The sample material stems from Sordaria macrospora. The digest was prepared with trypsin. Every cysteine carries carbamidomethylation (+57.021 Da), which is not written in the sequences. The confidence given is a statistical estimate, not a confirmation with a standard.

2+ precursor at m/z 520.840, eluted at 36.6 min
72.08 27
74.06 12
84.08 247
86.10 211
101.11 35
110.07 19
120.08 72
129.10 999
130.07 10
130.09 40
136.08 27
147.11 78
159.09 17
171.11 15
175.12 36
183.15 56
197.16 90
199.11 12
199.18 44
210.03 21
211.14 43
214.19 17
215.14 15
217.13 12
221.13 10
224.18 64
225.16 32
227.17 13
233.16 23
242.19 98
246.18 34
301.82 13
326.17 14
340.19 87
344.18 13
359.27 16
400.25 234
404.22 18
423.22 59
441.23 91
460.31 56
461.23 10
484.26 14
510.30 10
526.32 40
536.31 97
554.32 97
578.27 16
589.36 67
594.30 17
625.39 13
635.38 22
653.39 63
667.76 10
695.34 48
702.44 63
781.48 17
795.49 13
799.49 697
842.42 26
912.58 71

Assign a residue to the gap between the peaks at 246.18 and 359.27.
Difference 113.09, in line with leucine or isoleucine (L/I) (residue mass 113.08).

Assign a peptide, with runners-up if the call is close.
KLPLETIVK
Probability correct: 0.99

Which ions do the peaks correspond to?
74.06,Imm-T
84.08,Imm-K-NH3
86.10,Imm-L/I
101.11,a1
129.10,y1-H2O
130.09,y1-NH3
147.11,y1
183.15,internal LP-CO
211.14,internal LP
214.19,a2
215.14,internal TI
224.18,b2-H2O
225.16,b2-NH3
242.19,b2
246.18,y2
326.17,internal LET-H2O
340.19,internal PLE
344.18,internal LET
359.27,y3
400.25,y7 2+
441.23,internal PLET
460.31,y4
554.32,internal PLETI
589.36,y5
653.39,internal PLETIV
702.44,y6
781.48,y7-H2O
795.49,b7
799.49,y7
912.58,y8